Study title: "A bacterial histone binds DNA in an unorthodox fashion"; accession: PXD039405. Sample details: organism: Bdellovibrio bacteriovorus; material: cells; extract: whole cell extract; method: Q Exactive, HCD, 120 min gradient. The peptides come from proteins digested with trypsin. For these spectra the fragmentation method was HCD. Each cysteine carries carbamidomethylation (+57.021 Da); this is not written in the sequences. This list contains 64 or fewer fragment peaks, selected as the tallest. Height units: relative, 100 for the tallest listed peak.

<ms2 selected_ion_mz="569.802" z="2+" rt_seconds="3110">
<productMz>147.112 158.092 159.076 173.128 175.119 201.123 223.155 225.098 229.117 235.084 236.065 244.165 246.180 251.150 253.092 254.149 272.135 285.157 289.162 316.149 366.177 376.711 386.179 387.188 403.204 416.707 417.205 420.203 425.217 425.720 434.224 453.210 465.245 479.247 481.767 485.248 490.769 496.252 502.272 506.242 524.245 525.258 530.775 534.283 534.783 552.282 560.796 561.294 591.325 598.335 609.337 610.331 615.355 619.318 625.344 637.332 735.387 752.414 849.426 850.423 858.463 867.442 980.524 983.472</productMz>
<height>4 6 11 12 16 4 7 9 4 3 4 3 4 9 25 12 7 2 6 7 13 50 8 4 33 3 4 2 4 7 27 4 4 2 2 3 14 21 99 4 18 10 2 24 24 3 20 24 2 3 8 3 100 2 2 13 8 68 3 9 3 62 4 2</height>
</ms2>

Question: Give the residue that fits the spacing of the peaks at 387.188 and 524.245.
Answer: The observed gap, 137.057, agrees with the residue mass of histidine (H), 137.059.

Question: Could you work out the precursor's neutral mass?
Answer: 1137.589 Da, calculated as (m/z − 1.00728) × 2.

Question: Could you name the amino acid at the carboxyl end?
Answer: R = arginine.

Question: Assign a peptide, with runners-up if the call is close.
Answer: ASIDHLVNNR
Reliability: 99%

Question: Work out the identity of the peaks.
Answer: y5 at 615.355 | y4 at 502.272 | y6 at 752.414 | y7 at 867.442 | y6++ at 376.711 | y3 at 403.204 | y7++ at 434.224 | int DH at 253.092 | parent-H2O++ 13C at 561.294 | y9++ at 534.283 | y9++ 13C at 534.783 | a5 at 496.252 | parent-H2O++ at 560.796 | b5 at 524.245 | y1 at 175.119 | y8++ at 490.769 | b6 at 637.332 | int IDH at 366.177 | b3-H2O at 254.149 | int SI-CO at 173.128 | b2 at 159.076 | int HL at 251.150 | int DH-CO at 225.098 | y3-NH3 at 386.179 | a6 at 609.337 | y6-NH3 at 735.387 | int HL-CO at 223.155 | y2-NH3 at 272.135 | int SID at 316.149 | b8++ at 425.720 | y2 at 289.162 | y1-NH3 at 158.092 | int SI at 201.123 | int ID at 229.117 | b4 at 387.188 | y8 at 980.524 | int DHLV at 465.245 | y7-H2O++ at 425.217 | int SIDH at 453.210 | y4-NH3 at 485.248 | y7-H2O at 849.426 | y5-NH3 at 598.335 | a3 at 244.165 | b6-H2O at 619.318

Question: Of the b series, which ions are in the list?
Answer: b2, b4, b5, b6 and b8.

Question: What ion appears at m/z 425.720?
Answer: At m/z 425.720 the ion is b8++, which denotes the first 8 residues (ASIDHLVN), charge 2+.

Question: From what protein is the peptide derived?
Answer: NADH dehydrogenase (AZI86_06480, A0A150WQN5, Bdellovibrio bacteriovorus), residues 486 to 495; number of other genes with the same peptide: 1.